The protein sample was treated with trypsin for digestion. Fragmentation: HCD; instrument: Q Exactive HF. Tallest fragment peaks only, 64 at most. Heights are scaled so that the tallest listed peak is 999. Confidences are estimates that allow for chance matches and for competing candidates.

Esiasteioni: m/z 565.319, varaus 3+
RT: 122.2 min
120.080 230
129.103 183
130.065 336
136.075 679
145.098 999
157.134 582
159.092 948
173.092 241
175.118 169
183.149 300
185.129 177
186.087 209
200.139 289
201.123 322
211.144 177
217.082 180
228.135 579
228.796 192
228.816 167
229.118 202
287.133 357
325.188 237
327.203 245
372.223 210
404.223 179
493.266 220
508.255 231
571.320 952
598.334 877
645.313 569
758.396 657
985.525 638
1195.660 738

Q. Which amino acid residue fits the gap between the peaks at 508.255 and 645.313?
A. With a residue mass of 137.059, histidine (H) matches the gap of 137.058.

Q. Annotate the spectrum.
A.
ion	m/z
y(1)	175.118
y(4)	508.255
y(5)	645.313
y(6)	758.396
y(8)	985.525
y(8)^2	493.266
y(10)	1195.660
y(10)^2	598.334
b(2)	173.092
b(3)	287.133
a(2)	145.098
int PL-CO	183.149
int AN	186.087
int NL-CO	200.139
int PL	211.144
int NL	228.135
int PLN	325.188
int NLV	327.203

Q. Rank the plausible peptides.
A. TANLVPLNLLHMTTR
Certainty: secure, 99%

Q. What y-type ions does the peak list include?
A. y1, y4, y5, y6, y8 and y10.

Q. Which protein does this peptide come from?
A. CYtochrome P450 family (cyp-33c9, O16482), residues 362 to 376.